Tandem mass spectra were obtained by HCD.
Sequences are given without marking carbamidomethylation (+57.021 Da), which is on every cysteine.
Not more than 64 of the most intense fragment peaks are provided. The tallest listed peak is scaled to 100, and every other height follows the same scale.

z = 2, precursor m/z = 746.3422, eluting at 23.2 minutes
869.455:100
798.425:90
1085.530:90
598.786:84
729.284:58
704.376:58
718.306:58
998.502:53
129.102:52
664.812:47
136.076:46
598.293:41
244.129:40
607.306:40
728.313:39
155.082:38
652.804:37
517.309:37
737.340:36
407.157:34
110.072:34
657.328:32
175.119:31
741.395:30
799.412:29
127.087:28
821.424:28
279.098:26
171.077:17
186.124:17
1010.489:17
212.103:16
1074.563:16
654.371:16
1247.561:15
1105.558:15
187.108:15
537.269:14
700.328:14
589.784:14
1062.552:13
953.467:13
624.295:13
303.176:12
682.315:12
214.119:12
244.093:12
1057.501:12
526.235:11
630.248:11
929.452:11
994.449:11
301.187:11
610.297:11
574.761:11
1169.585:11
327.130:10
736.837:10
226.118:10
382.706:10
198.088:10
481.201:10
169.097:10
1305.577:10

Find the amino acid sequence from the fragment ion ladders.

The precursor m/z of 746.3422 at charge 2+ translates to a neutral mass of 1490.670 Da.

The y ladder begins at 19.018 (water plus a proton) and is read from the C-terminus:
y1 175.119: +156.101 = R
y2 303.176: +128.057 = Q
y4 517.309: +214.133 = a gap that fits L/I + T (order open)
y5 654.371: +137.062 = H
y6 741.395: +87.024 = S
y7 798.425: +57.030 = G
y8 869.455: +71.030 = A
y9 998.502: +129.047 = E
y10 1085.530: +87.028 = S
From the final y ion to the whole peptide (MH+): 406.15 = a gap that this step does not resolve

From the N-terminus, the b series, with one proton (1.007) as its origin:
b2 279.098: +278.091 = a gap that fits D + Y, or F + M, or M + M(+15.99) (order open)
b3 407.157: +128.059 = Q

What the steps support is (278.091 Da)QSEAGSH(214.133 Da)QR; they leave the rest open.

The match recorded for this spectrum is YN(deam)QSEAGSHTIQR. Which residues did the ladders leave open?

- YN(deam): calculated 278.090, observed 278.091
- TI: calculated 214.132, observed 214.133
The whole peptide comes to 1490.675 Da, against 1490.670 measured.

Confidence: 99%
Marked peaks: 110.072 = immonium H; 136.076 = immonium Y; 175.119 = y(1); 244.093 = int. N(deam)Q; 279.098 = b(2); 303.176 = y(2); 407.157 = b(3); 517.309 = y(4); 598.293 = y(11)-H2O++; 598.786 = y(11)-NH3++; 607.306 = y(11)++; 654.371 = y(5); 664.812 = y(12)++; 737.340 = parent-H2O++; 741.395 = y(6); 798.425 = y(7); 869.455 = y(8); 998.502 = y(9); 1085.530 = y(10)